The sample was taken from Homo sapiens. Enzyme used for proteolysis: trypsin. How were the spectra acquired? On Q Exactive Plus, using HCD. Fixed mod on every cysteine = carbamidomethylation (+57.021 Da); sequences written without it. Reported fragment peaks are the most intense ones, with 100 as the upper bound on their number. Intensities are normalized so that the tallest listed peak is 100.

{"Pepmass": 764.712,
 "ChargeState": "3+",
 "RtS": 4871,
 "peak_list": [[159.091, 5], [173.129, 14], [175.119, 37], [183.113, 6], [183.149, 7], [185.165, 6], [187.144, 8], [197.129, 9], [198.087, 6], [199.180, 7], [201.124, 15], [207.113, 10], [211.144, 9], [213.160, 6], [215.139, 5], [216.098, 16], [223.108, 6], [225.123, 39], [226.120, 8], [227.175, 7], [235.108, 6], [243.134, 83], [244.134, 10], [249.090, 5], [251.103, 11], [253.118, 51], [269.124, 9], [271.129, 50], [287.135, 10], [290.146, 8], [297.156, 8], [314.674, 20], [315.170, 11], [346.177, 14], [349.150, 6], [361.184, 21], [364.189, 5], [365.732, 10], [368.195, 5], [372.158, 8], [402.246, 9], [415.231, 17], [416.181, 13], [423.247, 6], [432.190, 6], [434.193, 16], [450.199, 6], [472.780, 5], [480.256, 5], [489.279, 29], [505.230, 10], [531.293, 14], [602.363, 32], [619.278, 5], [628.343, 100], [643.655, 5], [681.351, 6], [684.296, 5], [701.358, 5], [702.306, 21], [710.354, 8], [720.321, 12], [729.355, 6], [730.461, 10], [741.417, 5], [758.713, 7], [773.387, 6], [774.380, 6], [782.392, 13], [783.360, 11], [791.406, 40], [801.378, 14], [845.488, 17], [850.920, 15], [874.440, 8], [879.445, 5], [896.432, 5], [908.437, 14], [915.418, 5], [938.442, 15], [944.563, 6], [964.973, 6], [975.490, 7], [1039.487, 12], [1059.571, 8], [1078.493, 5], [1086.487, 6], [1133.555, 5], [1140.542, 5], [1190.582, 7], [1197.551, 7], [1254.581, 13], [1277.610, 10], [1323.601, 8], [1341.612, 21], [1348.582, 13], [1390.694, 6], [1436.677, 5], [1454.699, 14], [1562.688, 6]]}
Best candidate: YSLLDHGEGNFDVDKLSGAVR
Confidence: 99%
Runners-up: none in contention
Modifications: none
Elemental formula: C100H154N28O34
Calculated monoisotopic mass: 2291.1182 Da
Matched intensity: 26%
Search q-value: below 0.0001
Protein's organism: Homo sapiens
Order not fixed by the main ion series: Y1-S2, G7-E8, G9-N10, G18-V20
Labelled peaks: 175.119: y1 | 198.087: int SGA-H2O | 216.098: int SGA | 223.108: a2 | 251.103: b2 | 346.177: b3-H2O | 364.189: b3 | 365.732: y7²⁺ | 402.246: y4 | 423.247: y8²⁺ | 472.780: y9²⁺ | 489.279: y5 | 602.363: y6 | 643.655: y18³⁺ | 681.351: y19³⁺ | 701.358: a6 | 729.355: b6 | 730.461: y7 | 758.713: precursor-H2O³⁺ | 773.387: y15-H2O²⁺ | 782.392: y15²⁺ | 845.488: y8 | 850.920: y16²⁺ | 908.437: y17²⁺ | 915.418: b8 | 944.563: y9 | 964.973: y18²⁺ | 1059.571: y10 | 1086.487: b10 | 1348.582: b12 | 1562.688: b14